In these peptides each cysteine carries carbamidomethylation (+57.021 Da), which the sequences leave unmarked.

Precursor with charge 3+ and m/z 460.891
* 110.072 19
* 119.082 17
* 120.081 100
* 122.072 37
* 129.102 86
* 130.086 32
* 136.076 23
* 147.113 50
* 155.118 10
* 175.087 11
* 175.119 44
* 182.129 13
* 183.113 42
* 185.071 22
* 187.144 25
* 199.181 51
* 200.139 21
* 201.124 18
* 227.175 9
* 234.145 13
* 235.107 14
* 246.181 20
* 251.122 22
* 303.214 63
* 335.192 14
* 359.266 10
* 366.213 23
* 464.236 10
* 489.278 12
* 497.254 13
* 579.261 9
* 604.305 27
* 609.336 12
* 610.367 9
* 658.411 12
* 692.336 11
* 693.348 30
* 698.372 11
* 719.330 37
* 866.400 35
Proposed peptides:
1) QVGVMFDDADKR 0.99
PTMs: none
Calculated monoisotopic mass: 1379.6503 Da
Matched intensity: 36%
Backbone bonds with an ion: 6 of 11
Termini: one end was not made by the enzyme
What each peak is: imm F at 120.081; y1 at 175.119; a2 at 200.139; y2 at 303.214; b4-H2O at 366.213; y4 at 489.278; b5-H2O at 497.254; y5 at 604.305; y6 at 719.330; y7 at 866.400

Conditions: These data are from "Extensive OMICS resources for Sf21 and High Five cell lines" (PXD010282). Organisms in this study: Spodoptera frugiperda and Trichoplusia ni. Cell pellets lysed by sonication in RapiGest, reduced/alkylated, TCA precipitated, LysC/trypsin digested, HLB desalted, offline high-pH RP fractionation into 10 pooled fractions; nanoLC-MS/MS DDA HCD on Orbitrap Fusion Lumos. Recorded for this sample: strain: Sf21; material: cells; extract: tryptic peptides, high pH reversed-phase prefractionated; method: MaxQuant Andromeda peak list, HCD FTMS. Proteolysis: trypsin. These are deconvoluted peaks, so an ion of higher charge, the precursor included, can appear at its 1+ m/z.